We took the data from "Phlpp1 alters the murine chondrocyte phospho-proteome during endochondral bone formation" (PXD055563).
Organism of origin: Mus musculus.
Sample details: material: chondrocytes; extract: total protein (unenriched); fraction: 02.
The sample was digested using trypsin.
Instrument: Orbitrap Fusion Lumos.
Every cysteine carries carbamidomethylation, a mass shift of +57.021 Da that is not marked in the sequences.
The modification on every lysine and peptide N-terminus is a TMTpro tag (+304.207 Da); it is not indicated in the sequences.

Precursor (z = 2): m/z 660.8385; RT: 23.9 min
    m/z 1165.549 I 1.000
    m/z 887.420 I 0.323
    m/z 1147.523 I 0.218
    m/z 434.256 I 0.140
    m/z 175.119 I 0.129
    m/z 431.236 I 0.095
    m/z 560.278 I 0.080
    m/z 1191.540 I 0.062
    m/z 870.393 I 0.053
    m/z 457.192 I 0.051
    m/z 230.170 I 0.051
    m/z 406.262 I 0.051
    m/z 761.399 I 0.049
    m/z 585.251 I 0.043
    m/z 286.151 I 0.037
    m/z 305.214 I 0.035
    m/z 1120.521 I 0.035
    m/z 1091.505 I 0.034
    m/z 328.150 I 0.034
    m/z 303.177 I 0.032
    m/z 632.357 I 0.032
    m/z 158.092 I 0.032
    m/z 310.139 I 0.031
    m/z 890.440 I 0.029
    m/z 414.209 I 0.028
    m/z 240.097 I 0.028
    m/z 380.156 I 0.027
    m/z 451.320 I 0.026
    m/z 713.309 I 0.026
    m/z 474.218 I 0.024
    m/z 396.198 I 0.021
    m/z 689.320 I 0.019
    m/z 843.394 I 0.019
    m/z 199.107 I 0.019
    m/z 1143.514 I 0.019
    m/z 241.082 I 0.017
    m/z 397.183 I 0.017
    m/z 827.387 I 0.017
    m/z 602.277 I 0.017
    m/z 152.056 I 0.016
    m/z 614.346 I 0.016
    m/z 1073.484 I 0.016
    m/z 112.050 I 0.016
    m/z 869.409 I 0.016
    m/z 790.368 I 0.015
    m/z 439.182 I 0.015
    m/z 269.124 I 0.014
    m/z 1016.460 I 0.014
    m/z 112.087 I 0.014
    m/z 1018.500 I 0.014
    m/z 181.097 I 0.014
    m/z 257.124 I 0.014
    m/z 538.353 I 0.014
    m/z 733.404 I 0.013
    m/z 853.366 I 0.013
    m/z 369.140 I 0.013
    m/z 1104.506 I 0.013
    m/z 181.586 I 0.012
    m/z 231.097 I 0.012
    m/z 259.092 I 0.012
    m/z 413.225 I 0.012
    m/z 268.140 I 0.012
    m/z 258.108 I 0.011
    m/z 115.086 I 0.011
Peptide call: EPTEEQQR, probability 99%
PTMs: only the fixed ones | Molecular formula: C48[13C]7H90N14[15N]2O21 | Calculated monoisotopic mass: 1319.6642 Da | Precursor mass error: -1.3 ppm | Bond coverage: 7 of 7 | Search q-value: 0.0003 | From protein: Adhesion G protein-coupled receptor A3 (Adgra3, Q7TT36) | Taxon: Mus musculus | Precursor neutral mass: 1319.662 Da | Order taken from the database: none
Peaks accounted for:
y7	887.420
b1	434.256
y1	175.119
y3	431.236
y4	560.278
y7-NH3	870.393
int PTEE	457.192
a1	406.262
b4	761.399
int PTEEQ	585.251
y2-NH3	286.151
cleaved tag	305.214
int PTE	328.150
y2	303.177
b3	632.357
y1-NH3	158.092
int PTE-H2O	310.139
b5	890.440
y3-NH3	414.209
int PTEEQQ	713.309
y5	689.320
b3-H2O	614.346
y7-H2O	869.409
y6	790.368
imm. R-NH3	112.087
b6	1018.500
a4	733.404
y3-H2O	413.225